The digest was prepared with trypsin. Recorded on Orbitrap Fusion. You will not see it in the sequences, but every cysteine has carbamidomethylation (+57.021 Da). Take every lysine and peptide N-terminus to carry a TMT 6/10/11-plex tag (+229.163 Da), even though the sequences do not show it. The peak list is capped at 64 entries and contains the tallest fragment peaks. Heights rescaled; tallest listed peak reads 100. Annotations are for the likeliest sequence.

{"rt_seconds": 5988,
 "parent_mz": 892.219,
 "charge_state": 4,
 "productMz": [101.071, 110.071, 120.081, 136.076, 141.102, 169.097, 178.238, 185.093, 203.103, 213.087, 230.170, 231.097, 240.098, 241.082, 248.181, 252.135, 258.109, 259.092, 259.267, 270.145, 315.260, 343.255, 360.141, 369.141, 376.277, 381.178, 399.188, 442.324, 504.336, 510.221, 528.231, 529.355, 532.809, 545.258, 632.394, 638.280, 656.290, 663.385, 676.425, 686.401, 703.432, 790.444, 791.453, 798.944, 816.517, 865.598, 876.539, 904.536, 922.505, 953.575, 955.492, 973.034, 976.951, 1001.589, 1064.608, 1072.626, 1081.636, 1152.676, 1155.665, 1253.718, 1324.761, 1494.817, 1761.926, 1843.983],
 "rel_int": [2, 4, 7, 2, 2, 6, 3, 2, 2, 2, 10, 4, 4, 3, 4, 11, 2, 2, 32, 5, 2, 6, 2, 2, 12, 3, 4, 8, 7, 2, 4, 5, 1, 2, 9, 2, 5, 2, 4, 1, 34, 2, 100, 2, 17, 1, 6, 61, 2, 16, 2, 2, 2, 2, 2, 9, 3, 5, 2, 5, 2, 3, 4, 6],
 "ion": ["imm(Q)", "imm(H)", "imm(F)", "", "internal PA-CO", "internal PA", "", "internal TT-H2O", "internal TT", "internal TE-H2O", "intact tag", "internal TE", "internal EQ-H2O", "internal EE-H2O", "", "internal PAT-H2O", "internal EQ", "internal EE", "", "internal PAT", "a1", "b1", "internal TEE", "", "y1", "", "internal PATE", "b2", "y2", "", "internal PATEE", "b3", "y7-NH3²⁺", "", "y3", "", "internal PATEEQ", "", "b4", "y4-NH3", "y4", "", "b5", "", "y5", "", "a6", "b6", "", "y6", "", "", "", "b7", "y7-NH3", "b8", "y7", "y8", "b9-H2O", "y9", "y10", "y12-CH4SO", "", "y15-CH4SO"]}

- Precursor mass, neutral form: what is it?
  That works out to 3564.847 Da: (m/z − 1.00728) × 4.

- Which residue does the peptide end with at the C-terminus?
  Lysine [K].

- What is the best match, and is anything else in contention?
  LVSFDIPATEEQVFTTSM(+15.99)ATAQHIAQQK, 99%

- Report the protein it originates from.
  5'-nucleotidase YutF (yutF, O32125), residues 57 to 84.

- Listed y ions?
  y1, y2, y3, y4, y5, y6, y7, y8, y9 and y10.

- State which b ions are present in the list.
  b1, b2, b3, b4, b5, b6, b7 and b8.